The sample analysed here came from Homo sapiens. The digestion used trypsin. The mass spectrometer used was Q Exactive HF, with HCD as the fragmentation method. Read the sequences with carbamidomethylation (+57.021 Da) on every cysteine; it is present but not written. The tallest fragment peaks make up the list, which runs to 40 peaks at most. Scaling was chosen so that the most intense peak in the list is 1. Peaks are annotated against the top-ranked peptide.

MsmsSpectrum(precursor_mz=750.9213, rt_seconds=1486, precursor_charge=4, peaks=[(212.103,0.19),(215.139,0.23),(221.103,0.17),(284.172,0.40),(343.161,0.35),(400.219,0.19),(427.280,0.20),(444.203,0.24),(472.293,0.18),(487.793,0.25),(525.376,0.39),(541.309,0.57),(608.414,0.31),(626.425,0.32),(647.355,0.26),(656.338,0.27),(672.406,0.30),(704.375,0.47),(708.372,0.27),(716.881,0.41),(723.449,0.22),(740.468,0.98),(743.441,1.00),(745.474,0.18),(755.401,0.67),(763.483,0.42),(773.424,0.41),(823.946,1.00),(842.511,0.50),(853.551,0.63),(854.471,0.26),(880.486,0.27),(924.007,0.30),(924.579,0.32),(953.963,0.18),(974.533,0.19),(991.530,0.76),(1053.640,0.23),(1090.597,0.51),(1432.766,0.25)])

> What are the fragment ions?
y2 = 284.172, y5 = 541.309, y6 = 656.338, y7 = 755.401, y8 = 854.471, y9 = 991.530, y10 = 1090.597, y13 = 1432.766, y13(2+) = 716.881, y14(2+) = 773.424, y15(2+) = 823.946, y16(2+) = 880.486, y17(2+) = 924.007, y18(2+) = 974.533, b5 = 525.376, b6 = 626.425, b7 = 740.468, b8 = 853.551, b8(2+) = 427.280, b9 = 924.579, b10 = 1053.640, y13-NH3(2+) = 708.372, b6-H2O = 608.414, b7-NH3 = 723.449, IT internal = 215.139, IND internal = 343.161, LATN internal = 400.219

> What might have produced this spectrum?
1. KIVLATNIAETSITINDIVHVVDSGLHK: firm, 99%